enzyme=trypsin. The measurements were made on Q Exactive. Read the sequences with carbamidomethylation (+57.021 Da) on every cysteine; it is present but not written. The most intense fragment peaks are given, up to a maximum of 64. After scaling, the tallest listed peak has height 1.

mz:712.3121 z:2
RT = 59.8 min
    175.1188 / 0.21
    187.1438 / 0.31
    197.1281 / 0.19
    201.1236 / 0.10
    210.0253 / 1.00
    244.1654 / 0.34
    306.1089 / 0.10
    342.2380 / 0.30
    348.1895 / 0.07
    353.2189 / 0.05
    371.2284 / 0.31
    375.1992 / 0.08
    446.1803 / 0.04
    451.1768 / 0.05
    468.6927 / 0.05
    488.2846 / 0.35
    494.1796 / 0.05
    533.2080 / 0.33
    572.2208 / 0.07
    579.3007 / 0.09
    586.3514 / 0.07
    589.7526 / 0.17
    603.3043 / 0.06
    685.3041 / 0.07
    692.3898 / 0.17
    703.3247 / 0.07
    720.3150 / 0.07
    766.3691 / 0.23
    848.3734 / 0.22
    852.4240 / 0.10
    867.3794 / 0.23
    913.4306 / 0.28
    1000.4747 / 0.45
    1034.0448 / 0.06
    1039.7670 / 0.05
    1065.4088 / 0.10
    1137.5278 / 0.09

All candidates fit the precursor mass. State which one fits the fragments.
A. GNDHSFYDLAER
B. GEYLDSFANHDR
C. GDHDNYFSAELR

Final answer: A, GNDHSFYDLAER. Match counts for b and y ions: 8 for A, 1 for B and 2 for C.

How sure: high
Annotated peaks: 175.1188 y1+ | 375.1992 y3+ | 488.2846 y4+ | 603.3043 y5+ | 766.3691 y6+ | 913.4306 y7+ | 1000.4747 y8+ | 1137.5278 y9+